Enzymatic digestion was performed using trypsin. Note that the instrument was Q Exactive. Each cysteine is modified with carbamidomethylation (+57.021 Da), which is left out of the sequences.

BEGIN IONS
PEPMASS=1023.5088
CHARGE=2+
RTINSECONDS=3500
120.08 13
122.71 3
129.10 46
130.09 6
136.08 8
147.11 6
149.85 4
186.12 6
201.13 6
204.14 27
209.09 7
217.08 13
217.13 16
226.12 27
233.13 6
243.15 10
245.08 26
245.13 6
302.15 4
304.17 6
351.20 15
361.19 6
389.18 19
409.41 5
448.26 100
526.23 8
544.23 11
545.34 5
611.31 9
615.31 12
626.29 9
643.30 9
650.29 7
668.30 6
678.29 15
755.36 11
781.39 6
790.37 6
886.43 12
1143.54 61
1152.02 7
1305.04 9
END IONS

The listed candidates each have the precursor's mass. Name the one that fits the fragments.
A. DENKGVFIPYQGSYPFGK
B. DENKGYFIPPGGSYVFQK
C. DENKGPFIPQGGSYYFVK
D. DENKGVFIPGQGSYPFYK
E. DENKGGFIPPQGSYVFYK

Option A: DENKGVFIPYQGSYPFGK. Matching b and y ions: 11 for A, 4 for B, 3 for C, 6 for D and 3 for E.

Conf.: confident, 99%
Peak assignments: 120.08 = imm. F; 129.10 = y1-18; 130.09 = y1-17; 136.08 = imm. Y; 147.11 = y1; 186.12 = y2-18; 204.14 = y2; 217.08 = a2; 217.13 = internal PF-28; 243.15 = internal NK; 245.08 = b2; 245.13 = internal PF; 302.15 = internal PFG; 304.17 = internal GVF; 351.20 = y3; 389.18 = internal PYQ; 448.26 = y4; 526.23 = b5-18; 544.23 = b5; 611.31 = y5; 615.31 = a6; 626.29 = b6-17; 643.30 = b6; 755.36 = y7; 790.37 = b7; 886.43 = b8-17; 1143.54 = y10